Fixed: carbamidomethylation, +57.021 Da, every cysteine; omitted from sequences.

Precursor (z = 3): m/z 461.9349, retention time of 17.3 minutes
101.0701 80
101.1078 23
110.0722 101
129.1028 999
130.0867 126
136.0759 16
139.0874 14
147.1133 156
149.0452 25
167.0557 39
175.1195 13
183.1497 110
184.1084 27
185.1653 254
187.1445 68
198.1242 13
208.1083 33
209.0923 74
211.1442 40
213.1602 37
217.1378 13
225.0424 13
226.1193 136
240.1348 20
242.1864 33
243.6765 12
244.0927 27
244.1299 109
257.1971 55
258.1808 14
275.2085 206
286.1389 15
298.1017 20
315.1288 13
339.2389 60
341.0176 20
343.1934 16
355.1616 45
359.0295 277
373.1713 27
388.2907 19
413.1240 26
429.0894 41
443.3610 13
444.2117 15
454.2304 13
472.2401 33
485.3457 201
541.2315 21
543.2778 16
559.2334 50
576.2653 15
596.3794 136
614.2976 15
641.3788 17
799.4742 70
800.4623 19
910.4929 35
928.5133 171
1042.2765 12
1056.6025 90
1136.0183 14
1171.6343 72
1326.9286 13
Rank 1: IVDKEADQPIKK (0.99)
Mods: none
Monoisotopic mass: 1382.7769 Da
Backbone bonds with an ion: 8 of 11
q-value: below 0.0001
Identified fragments:
| m/z | ion |
|---|---|
| 101.07 | immonium Q |
| 101.11 | immonium K |
| 129.10 | y1-H2O |
| 130.09 | y1-NH3 |
| 147.11 | y1 |
| 185.17 | a2 |
| 213.16 | b2 |
| 257.20 | y2-H2O |
| 258.18 | y2-NH3 |
| 275.21 | y2 |
| 315.13 | internal ADQ |
| 339.24 | internal PIK |
| 355.16 | internal DKE-H2O |
| 373.17 | internal DKE |
| 388.29 | y3 |
| 444.21 | internal DKEA |
| 454.23 | internal DQPI |
| 472.24 | internal VDKE |
| 485.35 | y4 |
| 596.38 | y5-NH3 |
| 799.47 | y7 |
| 910.49 | y8-H2O |
| 928.51 | y8 |
| 1056.60 | y9 |
| 1171.63 | y10 |

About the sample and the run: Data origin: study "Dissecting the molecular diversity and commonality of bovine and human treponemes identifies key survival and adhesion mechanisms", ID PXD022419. For digestion, trypsin was used. The instrument in this experiment was Q Exactive.